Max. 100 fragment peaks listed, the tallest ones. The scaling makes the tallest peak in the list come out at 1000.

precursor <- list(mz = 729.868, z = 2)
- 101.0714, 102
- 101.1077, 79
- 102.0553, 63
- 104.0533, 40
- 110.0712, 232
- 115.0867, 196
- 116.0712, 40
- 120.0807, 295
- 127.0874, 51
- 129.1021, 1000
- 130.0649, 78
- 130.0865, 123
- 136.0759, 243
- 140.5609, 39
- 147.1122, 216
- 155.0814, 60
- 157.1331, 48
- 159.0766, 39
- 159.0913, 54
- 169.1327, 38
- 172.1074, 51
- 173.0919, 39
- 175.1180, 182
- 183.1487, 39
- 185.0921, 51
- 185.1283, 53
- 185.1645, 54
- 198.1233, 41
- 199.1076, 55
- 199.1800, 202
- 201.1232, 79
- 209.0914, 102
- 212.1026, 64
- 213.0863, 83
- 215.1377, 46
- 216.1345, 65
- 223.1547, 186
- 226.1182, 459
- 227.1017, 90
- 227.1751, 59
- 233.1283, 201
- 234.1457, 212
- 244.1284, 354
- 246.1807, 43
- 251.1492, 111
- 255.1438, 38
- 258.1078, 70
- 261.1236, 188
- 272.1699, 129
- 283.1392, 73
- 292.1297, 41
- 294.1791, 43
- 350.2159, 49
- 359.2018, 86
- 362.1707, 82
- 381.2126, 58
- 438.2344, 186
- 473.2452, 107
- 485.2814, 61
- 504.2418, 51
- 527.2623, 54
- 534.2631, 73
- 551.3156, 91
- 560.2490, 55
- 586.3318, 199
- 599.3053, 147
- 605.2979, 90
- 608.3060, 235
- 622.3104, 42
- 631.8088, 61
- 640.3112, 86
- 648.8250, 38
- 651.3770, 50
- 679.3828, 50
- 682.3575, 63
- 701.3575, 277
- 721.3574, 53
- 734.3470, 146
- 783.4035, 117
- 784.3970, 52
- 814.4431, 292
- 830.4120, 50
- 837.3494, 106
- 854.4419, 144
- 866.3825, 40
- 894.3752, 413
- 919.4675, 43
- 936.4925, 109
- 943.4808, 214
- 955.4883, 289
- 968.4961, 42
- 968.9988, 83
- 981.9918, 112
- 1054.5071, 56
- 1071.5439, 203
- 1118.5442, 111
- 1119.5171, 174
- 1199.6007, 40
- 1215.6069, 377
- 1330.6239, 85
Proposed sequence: KDPYTATMIGFSK
Chance of being right: 0.99
Close rivals: -
Modifications: none; Molecular formula: C66H103N15O20S; Intensity explained: 44%; Species: Homo sapiens
Peak assignments:
* 101.1077 = a1
* 104.0533 = imm M
* 120.0807 = imm F
* 129.1021 = y1-H2O
* 130.0865 = y1-NH3
* 136.0759 = imm Y
* 147.1122 = y1
* 216.1345 = a2
* 226.1182 = b2-H2O
* 227.1017 = b2-NH3
* 234.1457 = y2
* 244.1284 = b2
* 292.1297 = internal GFS
* 362.1707 = internal PYT
* 381.2126 = y3
* 438.2344 = y4
* 504.2418 = b4
* 551.3156 = y5
* 599.3053 = y11-H2O^2
* 605.2979 = b5
* 608.3060 = y11^2
* 682.3575 = y6
* 721.3574 = prec-NH3^2
* 783.4035 = y7
* 854.4419 = y8
* 955.4883 = y9
* 1118.5442 = y10
* 1215.6069 = y11
* 1330.6239 = y12
Probably mixed in: YRDVAECGPQQELDLNSPR, charge 3, m/z 730.68; its peaks: y1 175.1180, y2 272.1699, y3 359.2018, y4 473.2452, b4 534.2631, y5 586.3318, y6 701.3575, b6 734.3470, y7 814.4431, b7 837.3494, b8 894.3752, y8 943.4808, y9 1071.5439, y10 1199.6007

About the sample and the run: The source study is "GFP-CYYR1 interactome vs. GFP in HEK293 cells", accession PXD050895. Source species: Homo sapiens. Recorded for this sample: strain: HEK293; material: cell lysate; extract: GFP-Trap affinity pull-down. Enzymatic digestion was performed using trypsin. How were the spectra acquired? On Q Exactive HF-X, using HCD.